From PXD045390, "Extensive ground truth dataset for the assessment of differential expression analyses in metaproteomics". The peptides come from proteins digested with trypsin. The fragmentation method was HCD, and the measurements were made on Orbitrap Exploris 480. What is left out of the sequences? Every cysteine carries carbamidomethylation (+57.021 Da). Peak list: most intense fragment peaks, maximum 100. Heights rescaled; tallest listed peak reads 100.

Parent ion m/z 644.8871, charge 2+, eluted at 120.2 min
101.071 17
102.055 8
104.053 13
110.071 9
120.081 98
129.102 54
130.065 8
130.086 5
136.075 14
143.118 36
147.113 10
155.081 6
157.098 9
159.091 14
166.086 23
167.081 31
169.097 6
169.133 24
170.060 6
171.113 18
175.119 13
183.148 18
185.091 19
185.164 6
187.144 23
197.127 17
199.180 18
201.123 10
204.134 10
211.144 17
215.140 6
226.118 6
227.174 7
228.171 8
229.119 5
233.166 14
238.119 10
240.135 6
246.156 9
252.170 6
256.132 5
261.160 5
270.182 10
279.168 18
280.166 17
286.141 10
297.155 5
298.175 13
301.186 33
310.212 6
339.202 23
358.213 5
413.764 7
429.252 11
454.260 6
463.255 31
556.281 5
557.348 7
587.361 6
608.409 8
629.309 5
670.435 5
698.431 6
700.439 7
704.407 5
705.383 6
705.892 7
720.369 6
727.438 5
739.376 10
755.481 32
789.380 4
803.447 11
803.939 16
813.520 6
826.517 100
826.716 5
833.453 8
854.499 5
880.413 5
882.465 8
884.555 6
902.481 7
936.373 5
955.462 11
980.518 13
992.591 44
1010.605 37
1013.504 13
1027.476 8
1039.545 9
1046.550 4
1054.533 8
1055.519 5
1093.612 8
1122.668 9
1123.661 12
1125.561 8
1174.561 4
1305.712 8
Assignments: 166.09 y1, 279.17 y2, 463.26 y4, 157.10 b2, 270.18 b3, 608.41 b6, 755.48 b7, 826.52 b8, 413.76 b8(2+), 1010.61 b10, 261.16 y2-18, 252.17 b3-18, 992.59 b10-18, 129.10 a2, 280.17 int(PSI-18), 298.18 int(PSI), 358.21 int(PLF), 429.25 int(PLFA), 120.08 F immonium
Proposed peptide: VGLKPLFAPSIF (prob. 99%)
Calculated mass: 1287.7591 Da
Precursor error: +0.4 ppm
Intensity explained: 39%
Taxon: Rhizobium johnstonii
Observed mass: 1287.760 Da
Residues whose order the peaks leave open: V1-G2, K4-L6, P9-S10